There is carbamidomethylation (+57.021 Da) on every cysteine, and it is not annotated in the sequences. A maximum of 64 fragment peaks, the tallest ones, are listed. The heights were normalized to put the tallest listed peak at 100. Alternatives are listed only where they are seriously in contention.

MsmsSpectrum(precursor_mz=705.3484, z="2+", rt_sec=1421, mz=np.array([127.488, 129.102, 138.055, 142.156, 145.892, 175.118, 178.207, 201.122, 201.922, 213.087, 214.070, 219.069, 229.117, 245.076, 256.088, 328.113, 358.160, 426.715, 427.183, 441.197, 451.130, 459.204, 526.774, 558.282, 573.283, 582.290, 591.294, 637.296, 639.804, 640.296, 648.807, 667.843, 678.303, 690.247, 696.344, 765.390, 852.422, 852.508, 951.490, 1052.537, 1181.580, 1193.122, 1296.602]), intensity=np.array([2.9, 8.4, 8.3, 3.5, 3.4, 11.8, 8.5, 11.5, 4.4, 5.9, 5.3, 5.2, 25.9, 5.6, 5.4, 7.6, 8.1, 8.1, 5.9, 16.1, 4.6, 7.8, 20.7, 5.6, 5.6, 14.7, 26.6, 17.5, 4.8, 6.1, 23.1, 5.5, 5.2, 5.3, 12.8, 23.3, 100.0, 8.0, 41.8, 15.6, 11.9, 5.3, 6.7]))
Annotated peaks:
y1: 175.118
y5: 637.296
y6: 765.390
y7: 852.422
y7²⁺: 426.715
y8: 951.490
y9: 1052.537
y9²⁺: 526.774
y10: 1181.580
y10²⁺: 591.294
y11: 1296.602
y11²⁺: 648.807
b2: 229.117
b3: 358.160
b4: 459.204
y10-H2O²⁺: 582.290
y11-H2O²⁺: 639.804
y11-NH3²⁺: 640.296
b4-H2O: 441.197
a2: 201.122
prec-H2O²⁺: 696.344
internal DE: 245.076
ID: LDETVSKM[+31.9898]EAVR - very likely, 85%
Modified residues: dioxidation on M8 | Chemical formula: C57H100N16O23S | Precursor mass error: -3.2 ppm | Cleavages seen: 8 of 11 | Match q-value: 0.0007 | Protein match: TonB-dependent receptor (Fjoh_1260, A5FKG9) | Organism: Flavobacterium johnsoniae | Neutral mass: 1408.682 Da

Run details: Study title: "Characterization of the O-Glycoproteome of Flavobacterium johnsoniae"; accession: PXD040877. Organism(s): Flavobacterium johnsoniae UW101. Recorded for this sample: strain: UW101; extract: SDS-PAGE gel bands, trypsin digest. The digesting enzyme was trypsin. Acquisition instrument: Orbitrap Fusion Lumos.